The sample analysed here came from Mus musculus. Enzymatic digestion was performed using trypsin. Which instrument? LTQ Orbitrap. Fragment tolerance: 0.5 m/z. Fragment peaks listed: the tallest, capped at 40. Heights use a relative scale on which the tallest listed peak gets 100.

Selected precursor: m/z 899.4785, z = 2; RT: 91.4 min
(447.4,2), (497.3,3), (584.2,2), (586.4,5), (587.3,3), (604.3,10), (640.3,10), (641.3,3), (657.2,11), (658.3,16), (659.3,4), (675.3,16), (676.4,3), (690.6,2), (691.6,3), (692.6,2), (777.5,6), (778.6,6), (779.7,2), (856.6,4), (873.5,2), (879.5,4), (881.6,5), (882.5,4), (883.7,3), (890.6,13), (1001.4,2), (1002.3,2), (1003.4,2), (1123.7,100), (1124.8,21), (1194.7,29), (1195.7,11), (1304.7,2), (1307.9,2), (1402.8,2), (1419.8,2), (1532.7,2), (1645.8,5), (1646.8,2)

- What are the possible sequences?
  SC(cam)ENLAPFSTALQLLK(+6) (0.95)

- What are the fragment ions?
  y6	691.6
y8	879.5
y10	1123.7
y11	1194.7
y12	1307.9
b5	604.3
b6	675.3
b13	1419.8
b15	1645.8
b5-H2O	586.4
b6-H2O	657.2
b6-NH3	658.3
precursor-H2O²⁺	890.6
b6-NH3 iso1	659.3
b6 iso1	676.4
y10 iso1	1124.8
y11 iso1	1195.7
b15 iso1	1646.8

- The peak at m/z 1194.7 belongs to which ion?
  The ion y11 gives the peak at m/z 1194.7; it corresponds to the last 11 residues (APFSTALQLLK), charge 1+.